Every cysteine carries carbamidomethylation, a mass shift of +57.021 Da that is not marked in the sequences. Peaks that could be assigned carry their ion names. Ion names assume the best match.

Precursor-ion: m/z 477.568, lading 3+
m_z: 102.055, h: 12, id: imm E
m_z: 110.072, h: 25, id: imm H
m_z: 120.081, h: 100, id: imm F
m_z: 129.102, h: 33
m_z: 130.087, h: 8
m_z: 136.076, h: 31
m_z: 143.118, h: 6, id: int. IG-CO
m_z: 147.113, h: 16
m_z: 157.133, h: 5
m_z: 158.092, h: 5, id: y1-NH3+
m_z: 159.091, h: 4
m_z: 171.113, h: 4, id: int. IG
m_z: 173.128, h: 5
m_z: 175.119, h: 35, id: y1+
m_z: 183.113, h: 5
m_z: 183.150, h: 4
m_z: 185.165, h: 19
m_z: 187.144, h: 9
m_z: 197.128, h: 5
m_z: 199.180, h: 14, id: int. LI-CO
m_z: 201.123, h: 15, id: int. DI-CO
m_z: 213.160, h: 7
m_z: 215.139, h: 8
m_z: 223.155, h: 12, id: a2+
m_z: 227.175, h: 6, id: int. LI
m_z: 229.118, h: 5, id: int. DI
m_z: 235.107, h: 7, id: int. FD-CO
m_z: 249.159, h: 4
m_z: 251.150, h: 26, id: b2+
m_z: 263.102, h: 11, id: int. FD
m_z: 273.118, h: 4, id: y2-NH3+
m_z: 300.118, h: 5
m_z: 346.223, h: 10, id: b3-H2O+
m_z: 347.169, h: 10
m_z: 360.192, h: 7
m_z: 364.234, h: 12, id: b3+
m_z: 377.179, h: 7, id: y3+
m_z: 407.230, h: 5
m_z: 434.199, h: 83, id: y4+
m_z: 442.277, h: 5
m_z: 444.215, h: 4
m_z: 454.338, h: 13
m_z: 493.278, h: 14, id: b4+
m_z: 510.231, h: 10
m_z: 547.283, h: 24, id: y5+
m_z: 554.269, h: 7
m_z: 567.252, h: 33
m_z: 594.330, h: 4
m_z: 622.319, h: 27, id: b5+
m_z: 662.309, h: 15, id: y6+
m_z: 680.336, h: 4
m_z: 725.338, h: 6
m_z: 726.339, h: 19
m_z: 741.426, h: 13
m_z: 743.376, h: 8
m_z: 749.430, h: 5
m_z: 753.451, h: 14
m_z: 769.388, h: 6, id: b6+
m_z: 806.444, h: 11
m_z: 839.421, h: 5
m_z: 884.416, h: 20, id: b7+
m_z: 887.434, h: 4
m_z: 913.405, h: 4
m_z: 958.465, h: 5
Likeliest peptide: HLIEEFDIGSDR (very high)
Modified residues: none; Formula: C62H95N17O22; Intensity explained: 58%; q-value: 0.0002

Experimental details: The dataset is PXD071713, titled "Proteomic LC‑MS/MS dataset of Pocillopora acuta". Material from Pocillopora acuta was analysed. Sample details: material: whole larvae (pool of 10); time: stage 4 settler. Enzymatic digestion was performed using trypsin. MS instrument: Q Exactive HF | fragmentation: HCD.